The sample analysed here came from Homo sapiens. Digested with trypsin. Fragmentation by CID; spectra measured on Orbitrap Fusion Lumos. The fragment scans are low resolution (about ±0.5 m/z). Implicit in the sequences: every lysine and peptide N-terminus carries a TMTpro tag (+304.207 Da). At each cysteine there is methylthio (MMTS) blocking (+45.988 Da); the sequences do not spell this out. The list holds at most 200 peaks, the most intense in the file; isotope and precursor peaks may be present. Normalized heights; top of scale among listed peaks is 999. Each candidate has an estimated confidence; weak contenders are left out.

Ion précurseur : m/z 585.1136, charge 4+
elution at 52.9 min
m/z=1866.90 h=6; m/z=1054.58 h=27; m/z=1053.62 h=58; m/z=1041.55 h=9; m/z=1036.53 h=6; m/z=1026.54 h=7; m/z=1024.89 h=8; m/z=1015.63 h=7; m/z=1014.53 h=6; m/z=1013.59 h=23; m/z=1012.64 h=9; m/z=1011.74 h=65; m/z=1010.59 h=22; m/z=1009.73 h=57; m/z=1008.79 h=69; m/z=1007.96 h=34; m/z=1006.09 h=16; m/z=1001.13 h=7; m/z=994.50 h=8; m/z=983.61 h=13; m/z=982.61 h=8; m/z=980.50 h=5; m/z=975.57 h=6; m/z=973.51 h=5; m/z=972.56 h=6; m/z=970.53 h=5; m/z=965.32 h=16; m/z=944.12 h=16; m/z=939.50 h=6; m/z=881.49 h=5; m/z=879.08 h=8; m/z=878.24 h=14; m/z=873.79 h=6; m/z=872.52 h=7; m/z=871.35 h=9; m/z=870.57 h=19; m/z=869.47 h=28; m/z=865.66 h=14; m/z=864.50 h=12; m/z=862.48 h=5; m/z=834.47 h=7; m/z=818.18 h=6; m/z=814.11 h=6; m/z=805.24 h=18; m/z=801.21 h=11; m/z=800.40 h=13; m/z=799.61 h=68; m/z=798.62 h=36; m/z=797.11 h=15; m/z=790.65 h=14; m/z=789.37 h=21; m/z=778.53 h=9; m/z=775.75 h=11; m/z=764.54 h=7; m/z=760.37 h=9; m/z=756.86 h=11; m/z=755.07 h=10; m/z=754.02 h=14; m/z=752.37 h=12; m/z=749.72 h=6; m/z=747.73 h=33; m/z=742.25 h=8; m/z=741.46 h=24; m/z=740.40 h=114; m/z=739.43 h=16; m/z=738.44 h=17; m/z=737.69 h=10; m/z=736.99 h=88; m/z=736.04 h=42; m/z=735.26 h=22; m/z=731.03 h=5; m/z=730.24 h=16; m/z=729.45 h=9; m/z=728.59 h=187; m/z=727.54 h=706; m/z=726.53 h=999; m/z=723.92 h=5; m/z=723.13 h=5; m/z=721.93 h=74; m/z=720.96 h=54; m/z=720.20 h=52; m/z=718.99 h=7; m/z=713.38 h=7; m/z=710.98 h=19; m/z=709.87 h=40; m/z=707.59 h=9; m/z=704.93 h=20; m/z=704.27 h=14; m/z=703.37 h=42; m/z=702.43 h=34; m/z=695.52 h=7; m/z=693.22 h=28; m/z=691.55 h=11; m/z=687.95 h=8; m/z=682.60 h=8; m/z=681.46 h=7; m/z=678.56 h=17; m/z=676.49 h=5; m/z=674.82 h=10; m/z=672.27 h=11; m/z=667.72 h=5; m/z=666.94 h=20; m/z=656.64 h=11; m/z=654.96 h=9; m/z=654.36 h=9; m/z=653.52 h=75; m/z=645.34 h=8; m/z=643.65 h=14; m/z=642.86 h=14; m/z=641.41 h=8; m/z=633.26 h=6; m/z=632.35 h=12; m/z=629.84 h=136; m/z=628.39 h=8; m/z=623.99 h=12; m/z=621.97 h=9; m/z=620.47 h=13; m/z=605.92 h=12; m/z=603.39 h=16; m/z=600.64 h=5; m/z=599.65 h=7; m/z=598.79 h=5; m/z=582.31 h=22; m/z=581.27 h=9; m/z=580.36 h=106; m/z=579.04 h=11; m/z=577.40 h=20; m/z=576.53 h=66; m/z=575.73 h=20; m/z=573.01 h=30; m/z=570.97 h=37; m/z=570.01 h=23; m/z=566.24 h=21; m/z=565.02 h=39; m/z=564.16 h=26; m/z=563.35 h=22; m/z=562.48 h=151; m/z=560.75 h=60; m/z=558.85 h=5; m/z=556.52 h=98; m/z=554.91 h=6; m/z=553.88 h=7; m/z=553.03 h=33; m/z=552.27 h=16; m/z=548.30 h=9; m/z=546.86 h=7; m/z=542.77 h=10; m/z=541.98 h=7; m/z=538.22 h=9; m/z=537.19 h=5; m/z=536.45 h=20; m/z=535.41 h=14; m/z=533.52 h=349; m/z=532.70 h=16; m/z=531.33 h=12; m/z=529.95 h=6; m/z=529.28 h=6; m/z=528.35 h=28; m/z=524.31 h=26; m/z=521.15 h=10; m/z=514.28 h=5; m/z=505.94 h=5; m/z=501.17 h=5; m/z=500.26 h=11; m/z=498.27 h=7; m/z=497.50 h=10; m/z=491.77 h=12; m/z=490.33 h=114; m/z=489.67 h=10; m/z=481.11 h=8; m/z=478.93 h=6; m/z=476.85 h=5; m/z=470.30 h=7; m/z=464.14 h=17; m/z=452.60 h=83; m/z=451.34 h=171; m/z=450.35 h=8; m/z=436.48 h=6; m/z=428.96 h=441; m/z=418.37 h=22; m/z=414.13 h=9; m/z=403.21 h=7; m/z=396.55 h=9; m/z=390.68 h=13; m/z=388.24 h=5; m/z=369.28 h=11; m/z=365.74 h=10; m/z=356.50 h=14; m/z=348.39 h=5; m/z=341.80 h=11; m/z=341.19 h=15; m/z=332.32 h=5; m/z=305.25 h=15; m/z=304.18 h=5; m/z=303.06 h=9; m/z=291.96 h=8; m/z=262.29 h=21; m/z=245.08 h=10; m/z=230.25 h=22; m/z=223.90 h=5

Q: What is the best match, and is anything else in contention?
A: KKDALESAMK
Estimated probability: 99%
Next best: none close

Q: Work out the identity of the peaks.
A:
  451.34 y1
  582.31 y2
  653.52 y3
  740.40 y4
  869.47 y5
  1053.62 y7
  735.26 b5^2+
  490.33 b5^3+
  799.61 b6^2+
  533.52 b6^3+
  562.48 b7^3+
  629.84 b9^3+
  556.52 b7-H2O^3+
  654.36 y3 13C
  741.46 y4 13C
  870.57 y5 13C
  1054.58 y7 13C

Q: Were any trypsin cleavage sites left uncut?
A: Missed cleavages: 2; C-terminal to K1 and K2.

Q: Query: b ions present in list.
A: b5, b6, b7 and b9.

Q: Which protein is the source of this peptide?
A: Protein transport protein Sec16A (SEC16A, O15027), residues 1630 to 1639.

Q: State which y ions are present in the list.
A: y1, y2, y3, y4, y5 and y7.